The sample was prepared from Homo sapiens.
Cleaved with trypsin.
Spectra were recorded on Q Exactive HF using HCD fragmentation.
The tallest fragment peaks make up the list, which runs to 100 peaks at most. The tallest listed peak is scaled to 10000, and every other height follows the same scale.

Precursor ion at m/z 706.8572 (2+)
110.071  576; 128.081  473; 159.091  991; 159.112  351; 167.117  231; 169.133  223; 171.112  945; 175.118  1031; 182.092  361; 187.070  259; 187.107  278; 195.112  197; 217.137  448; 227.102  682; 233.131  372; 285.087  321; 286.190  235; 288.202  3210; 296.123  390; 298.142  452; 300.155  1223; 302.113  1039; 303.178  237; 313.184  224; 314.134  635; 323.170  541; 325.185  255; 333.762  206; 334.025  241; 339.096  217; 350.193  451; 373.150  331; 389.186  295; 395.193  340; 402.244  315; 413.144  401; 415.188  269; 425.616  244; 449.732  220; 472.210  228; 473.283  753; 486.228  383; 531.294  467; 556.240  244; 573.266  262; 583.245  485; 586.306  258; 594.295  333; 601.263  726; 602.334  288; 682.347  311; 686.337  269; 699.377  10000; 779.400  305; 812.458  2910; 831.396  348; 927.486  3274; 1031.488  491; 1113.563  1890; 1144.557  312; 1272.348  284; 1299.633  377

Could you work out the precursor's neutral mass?
Applying (m/z − 1.00728) × 2 yields 1411.700 Da.

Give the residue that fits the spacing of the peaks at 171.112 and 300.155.
The separation is 129.043, consistent with glutamate (E) at residue mass 129.043.

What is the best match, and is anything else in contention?
LGEWDLPEAVQR
Est. probability: 0.90
Next best: nothing close

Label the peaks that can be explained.
immonium W at 159.09 | b2 at 171.11 | y1 at 175.12 | internal GE at 187.07 | internal PE at 227.10 | internal PEA at 298.14 | b3 at 300.16 | internal WD at 302.11 | y2 at 303.18 | y6²⁺ at 350.19 | internal GEW at 373.15 | y3 at 402.24 | y4 at 473.28 | b4 at 486.23 | a5 at 573.27 | b5-H2O at 583.25 | b5 at 601.26 | y5 at 602.33 | y6-NH3 at 682.35 | y6 at 699.38 | y7 at 812.46 | y8 at 927.49 | y9 at 1113.56 | y11 at 1299.63

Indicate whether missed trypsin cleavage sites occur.
Missed cleavages: none.